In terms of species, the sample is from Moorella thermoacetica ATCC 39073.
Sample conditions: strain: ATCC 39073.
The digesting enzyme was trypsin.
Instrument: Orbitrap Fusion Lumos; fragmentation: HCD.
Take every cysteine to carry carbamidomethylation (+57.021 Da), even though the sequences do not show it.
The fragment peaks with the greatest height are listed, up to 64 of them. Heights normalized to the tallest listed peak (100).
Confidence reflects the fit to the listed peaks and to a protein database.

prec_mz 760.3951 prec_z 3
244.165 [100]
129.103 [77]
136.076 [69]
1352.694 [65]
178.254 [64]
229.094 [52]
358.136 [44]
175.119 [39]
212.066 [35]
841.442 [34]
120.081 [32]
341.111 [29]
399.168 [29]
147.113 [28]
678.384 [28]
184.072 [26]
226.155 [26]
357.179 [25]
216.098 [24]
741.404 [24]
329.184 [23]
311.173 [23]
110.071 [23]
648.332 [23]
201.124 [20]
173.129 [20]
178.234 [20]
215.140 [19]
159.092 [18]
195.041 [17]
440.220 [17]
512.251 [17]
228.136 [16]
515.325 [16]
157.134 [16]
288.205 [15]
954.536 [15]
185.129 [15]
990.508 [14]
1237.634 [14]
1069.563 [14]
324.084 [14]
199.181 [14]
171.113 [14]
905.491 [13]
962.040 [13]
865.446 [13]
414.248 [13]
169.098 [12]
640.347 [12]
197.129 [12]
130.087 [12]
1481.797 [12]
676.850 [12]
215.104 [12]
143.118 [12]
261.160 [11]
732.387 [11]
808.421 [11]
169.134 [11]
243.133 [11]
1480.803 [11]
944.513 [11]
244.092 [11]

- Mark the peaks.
  129.103 → y1-H2O
130.087 → y1-NH3
136.076 → immonium Y
147.113 → y1
159.092 → immonium W
173.129 → SL-CO internal
197.129 → TI-H2O internal
201.124 → SL internal
212.066 → b2-NH3
215.140 → TI internal
216.098 → NT internal
226.155 → y2-H2O
228.136 → LN internal
229.094 → b2
243.133 → EL internal
244.092 → NE internal
244.165 → y2
311.173 → LNT-H2O internal
329.184 → LNT internal
341.111 → b3-NH3
357.179 → NEL internal
358.136 → b3
399.168 → PWD internal
440.220 → IYY internal
512.251 → PWDI internal
515.325 → y5
676.850 → y11^2+
678.384 → y6
732.387 → y12-NH3^2+
841.442 → y7
954.536 → y8
1069.563 → y9
1237.634 → y10-H2O
1352.694 → y11
1480.803 → y12
1481.797 → y12 isotope

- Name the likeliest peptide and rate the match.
    NNELNTIKPWDIYYASLPK (prob. 99%)

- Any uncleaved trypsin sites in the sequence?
  Missed cleavages: none.